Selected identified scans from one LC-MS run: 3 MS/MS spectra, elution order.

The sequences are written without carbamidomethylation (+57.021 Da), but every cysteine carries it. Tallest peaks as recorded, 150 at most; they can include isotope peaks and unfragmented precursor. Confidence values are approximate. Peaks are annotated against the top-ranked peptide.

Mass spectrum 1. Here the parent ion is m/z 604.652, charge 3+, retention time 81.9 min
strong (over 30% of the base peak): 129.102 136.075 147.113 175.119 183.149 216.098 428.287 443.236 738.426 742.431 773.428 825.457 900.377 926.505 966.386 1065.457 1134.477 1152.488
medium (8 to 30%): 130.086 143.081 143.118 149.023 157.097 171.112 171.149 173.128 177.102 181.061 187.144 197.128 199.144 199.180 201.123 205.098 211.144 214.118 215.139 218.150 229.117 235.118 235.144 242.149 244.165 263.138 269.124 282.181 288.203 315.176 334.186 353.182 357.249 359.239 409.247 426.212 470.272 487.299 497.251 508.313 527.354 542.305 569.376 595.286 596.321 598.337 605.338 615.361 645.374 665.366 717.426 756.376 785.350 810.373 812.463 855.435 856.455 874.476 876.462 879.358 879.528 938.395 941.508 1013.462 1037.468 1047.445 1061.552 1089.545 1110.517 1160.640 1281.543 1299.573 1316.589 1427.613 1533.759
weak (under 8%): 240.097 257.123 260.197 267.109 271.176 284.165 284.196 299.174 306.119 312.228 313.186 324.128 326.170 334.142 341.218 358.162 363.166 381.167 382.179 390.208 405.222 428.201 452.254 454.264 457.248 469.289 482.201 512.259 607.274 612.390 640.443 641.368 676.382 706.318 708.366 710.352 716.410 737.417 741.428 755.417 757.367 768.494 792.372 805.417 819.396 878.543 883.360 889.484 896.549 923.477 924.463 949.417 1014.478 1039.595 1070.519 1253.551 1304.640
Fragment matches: 147.113 y1 +K, 409.247 y3 +YV, 508.313 y4 +V, 645.374 y5 +H, 742.431 y6 +P, 889.484 y7 +F, 1160.640 y10 +SAL, 216.098 b2 +SQ, 810.373 b8, 1070.519 b10 +LF, 1304.640 b12 +PH, 129.102 y1-H2O, 130.086 y1-NH3, 792.372 b8-H2O, 136.075 imm. Y
Putative peptide: SQLGEHSALFPHVYVK (prob. 0.90)
Formula: C84H126N22O23 | Intensity explained: 13% | Cleavages seen: 9 of 15 | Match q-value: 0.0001 | Source protein: Uncharacterized protein (A0A5K4FCX7)

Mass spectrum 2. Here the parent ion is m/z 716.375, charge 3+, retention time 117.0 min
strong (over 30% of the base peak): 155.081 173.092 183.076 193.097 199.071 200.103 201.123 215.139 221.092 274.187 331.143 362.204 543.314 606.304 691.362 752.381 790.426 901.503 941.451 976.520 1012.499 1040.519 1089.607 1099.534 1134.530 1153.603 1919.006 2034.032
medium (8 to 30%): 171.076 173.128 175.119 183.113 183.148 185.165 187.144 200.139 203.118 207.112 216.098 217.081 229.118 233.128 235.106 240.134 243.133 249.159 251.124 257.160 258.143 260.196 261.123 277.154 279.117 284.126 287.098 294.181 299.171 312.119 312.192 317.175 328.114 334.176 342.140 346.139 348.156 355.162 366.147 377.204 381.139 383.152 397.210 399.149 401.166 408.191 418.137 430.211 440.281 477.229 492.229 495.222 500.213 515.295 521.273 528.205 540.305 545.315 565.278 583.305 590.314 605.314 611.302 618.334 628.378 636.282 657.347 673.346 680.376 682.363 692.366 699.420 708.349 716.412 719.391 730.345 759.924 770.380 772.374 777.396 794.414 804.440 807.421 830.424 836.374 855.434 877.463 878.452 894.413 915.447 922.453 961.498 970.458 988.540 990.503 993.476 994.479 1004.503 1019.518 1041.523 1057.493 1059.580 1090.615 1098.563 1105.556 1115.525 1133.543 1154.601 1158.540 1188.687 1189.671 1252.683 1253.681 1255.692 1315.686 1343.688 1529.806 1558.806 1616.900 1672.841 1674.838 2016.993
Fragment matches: 362.204 y3 +SQK, 477.229 y4 +D, 590.314 y5 +L, 691.362 y6 +T, 804.440 y7 +I, 901.503 y8 +P, 583.305 y10^2 +YT, 1616.900 y14, 1919.006 y17 +GNM, 2034.032 y18 +D, 229.118 b2 +LD, 1343.688 b12, 257.160 y2-H2O, 173.092 y3-NH3^2, 673.346 y6-H2O, 2016.993 y18-NH3, 383.152 b4-NH3, 201.123 a2, 258.143 a3, 1315.686 a12, 692.366 y6+i
Putative peptide: LDGNMVVRPYTPITLDSQK (prob. 0.90)
Formula: C94H155N25O30S | Intensity explained: 16% | Cleavages seen: 10 of 18 | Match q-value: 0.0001 | Source protein: NADH-cytochrome b5 reductase (G4LXR9)

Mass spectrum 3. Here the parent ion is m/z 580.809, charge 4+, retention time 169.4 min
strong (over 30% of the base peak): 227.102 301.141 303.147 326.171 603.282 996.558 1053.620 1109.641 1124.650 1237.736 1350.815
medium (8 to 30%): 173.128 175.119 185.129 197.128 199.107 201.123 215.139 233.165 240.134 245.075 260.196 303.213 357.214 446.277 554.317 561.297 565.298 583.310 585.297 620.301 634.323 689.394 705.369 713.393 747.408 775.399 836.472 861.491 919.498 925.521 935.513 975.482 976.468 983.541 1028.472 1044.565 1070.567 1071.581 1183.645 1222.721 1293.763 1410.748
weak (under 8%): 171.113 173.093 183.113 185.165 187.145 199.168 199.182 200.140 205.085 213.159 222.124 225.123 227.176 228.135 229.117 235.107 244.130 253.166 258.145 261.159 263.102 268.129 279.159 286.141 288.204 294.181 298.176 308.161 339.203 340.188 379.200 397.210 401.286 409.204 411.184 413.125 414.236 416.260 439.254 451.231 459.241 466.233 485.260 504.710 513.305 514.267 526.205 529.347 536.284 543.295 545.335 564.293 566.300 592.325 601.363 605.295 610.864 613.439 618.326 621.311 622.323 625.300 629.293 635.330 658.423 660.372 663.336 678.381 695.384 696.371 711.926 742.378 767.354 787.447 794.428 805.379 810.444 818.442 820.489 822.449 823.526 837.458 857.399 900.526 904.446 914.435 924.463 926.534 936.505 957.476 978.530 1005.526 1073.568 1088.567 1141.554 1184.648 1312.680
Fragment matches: 260.196 y2 +LK, 446.277 y3 +W, 561.297 y4 +D, 689.394 y5 +K, 836.472 y6 +F, 983.541 y7 +F, 1070.567 y8 +S, 1183.645 y9 +L, 592.325 y9^2, 1312.680 y10 +E, 705.369 y11^2 +P, 258.145 b2 +EK, 583.310 b5 +PEV, 810.444 b7 +LN, 543.295 y4-H2O, 818.442 y6-H2O, 696.371 y11-H2O^2, 240.134 b2-H2O, 466.233 b4-H2O, 565.298 b5-H2O, 678.381 b6-H2O, 340.188 b6-NH3^2, 397.210 b7-NH3^2, 566.300 b5-H2O+i, 1184.648 y9+i
Putative peptide: EKPEVLNTPELSFFKDWLK (prob. 0.90)
Formula: C110H166N24O31 | Intensity explained: 12% | Cleavages seen: 13 of 18 | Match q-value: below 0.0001 | Source protein: Putative heat shock protein 70 (Hsp70)-interacting protein (G4VJJ1)

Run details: Source organism: Schistosoma mansoni. The sample: material: male head; time: adult, 45 days after mouse infection; sex: male. Peptides were produced with trypsin as the protease.